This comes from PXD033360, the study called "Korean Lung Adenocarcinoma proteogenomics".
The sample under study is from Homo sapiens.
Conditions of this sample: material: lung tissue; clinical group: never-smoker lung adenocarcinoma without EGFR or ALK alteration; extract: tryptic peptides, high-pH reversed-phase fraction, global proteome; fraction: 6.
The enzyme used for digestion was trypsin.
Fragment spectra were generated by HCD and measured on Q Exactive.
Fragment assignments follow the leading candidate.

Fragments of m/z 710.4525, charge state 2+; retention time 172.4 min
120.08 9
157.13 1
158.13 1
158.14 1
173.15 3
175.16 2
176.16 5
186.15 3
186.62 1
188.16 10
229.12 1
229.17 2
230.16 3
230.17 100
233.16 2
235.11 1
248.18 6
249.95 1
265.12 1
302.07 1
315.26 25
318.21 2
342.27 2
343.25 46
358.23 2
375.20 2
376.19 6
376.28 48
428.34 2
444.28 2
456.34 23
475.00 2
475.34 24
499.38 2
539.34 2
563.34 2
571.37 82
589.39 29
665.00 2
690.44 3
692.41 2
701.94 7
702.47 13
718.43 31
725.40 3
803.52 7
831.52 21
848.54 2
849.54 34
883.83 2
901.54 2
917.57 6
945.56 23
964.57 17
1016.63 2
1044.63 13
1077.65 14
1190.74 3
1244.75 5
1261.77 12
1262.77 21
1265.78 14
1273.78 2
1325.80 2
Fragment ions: intact tag (230.17); b3 (571.37); y1 (376.28); b1 (343.25); y5 (849.54); b4 (718.43); y3 (589.39); a1 (315.26); y2 (475.34); b6 (945.56); b2 (456.34); b5 (831.52); y6 (964.57); y7 (1077.65); y4 (702.47); b7 (1044.63); imm(F) (120.08); parent-NH3(2+) (701.94); a5 (803.52); internal LDF (376.19); a6 (917.57); a4 (690.44); a7 (1016.63); a2 (428.34); internal FLN (375.20); internal LD (229.12)
Peptide matches:
1. (tmt)-LLDFLNVK(tmt) (0.99)
Formula: C62[13C]8H116N12[15N]2O16; Theoretical neutral mass: 1418.8903 Da; Explained intensity: 82%; Cleavages seen: 7 of 7; Protein: Divergent protein kinase domain 2A (DIPK2A, Q8NDZ4); Protein positions: 82-89; Order not shown by the fragments: none